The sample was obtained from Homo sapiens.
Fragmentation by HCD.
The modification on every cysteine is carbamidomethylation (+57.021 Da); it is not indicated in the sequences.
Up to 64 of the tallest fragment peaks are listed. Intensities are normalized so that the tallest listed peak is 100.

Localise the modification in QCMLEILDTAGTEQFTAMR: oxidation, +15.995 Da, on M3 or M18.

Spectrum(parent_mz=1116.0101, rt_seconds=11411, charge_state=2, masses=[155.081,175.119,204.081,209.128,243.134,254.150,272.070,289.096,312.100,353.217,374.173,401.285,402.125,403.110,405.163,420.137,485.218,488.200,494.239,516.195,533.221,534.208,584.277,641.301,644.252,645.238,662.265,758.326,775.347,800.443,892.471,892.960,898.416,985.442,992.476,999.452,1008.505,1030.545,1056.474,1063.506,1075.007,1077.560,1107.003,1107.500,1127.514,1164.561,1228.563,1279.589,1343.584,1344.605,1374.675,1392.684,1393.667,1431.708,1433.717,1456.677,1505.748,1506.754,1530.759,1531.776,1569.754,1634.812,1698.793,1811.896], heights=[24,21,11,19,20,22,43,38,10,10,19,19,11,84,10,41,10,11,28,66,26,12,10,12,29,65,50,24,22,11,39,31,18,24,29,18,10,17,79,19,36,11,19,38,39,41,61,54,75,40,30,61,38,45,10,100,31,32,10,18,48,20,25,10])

The modification is assigned to M18: QCMLEILDTAGTEQFTAM(ox)R. Compatible with y9 at 1056.474, y12 at 1343.584 and y13 at 1456.677: M18. Not compatible: M3.

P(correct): 99%
Assignments: 1456.677 -> y13; 403.110 -> b3-NH3; 1056.474 -> y9; 1343.584 -> y12; 516.195 -> b4-NH3; 645.238 -> b5-NH3; 1228.563 -> y11; 1279.589 -> y12-CH4SO; 662.265 -> b5; 1569.754 -> y14; 272.070 -> b2-NH3; 1164.561 -> y11-CH4SO; 420.137 -> b3; 1127.514 -> y10; 289.096 -> b2; 1107.500 -> p-NH3++; 992.476 -> y9-CH4SO; 644.252 -> b5-H2O; 494.239 -> y4; 533.221 -> b4; 1698.793 -> y15; 985.442 -> b8-H2O; 758.326 -> b6-NH3; 775.347 -> b6; 175.119 -> y1; 243.134 -> internal LE; 1634.812 -> y15-CH4SO; 1107.003 -> p-H2O++; 374.173 -> internal MLE; 898.416 -> y7; 999.452 -> y8; 641.301 -> y5; 534.208 -> internal CMLE; 402.125 -> b3-H2O; 1811.896 -> y16; 405.163 -> internal CML